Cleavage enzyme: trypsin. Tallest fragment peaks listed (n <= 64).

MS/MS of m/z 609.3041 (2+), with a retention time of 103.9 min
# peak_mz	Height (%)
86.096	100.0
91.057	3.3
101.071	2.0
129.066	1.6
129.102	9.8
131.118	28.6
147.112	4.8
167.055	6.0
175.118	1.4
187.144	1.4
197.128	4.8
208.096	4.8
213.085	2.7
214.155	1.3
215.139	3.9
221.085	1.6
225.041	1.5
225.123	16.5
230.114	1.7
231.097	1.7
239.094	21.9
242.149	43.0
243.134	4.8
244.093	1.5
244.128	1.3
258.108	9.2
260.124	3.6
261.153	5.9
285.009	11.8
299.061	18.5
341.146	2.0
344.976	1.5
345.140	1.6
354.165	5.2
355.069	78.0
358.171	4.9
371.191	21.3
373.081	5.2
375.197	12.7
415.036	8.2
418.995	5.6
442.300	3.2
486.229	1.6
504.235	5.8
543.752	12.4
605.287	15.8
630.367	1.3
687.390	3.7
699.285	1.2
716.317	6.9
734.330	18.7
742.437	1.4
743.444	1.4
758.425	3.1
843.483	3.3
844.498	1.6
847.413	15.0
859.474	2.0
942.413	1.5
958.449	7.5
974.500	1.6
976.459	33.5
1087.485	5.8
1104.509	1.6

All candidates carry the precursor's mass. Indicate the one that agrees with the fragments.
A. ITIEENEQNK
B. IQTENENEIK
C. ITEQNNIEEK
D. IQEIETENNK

Answer: D
Matches (b and y ions) = 4 for A, 4 for B, 3 for C and 11 for D.

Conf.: firm
Marked peaks:
y1: 147.11
y2: 261.15
y3: 375.20
y4: 504.24
y5: 605.29
y6: 734.33
y7: 847.41
y8: 976.46
y9: 1104.51
b2: 242.15
b3: 371.19
y1-H2O: 129.10
y2-NH3: 244.13
y3-NH3: 358.17
y4-H2O: 486.23
y6-H2O: 716.32
y8-H2O: 958.45
y9-NH3: 1087.49
y9-H2O²⁺: 543.75
b2-NH3: 225.12
b3-NH3: 354.17
a2: 214.16
internal-ET-H2O: 213.09
internal-EI-CO: 215.14
internal-QE-CO: 230.11
internal-ET: 231.10
internal-EI: 243.13
internal-EN: 244.09
internal-QE: 258.11
internal-TEN: 345.14
L/I immonium: 86.10
Q immonium: 101.07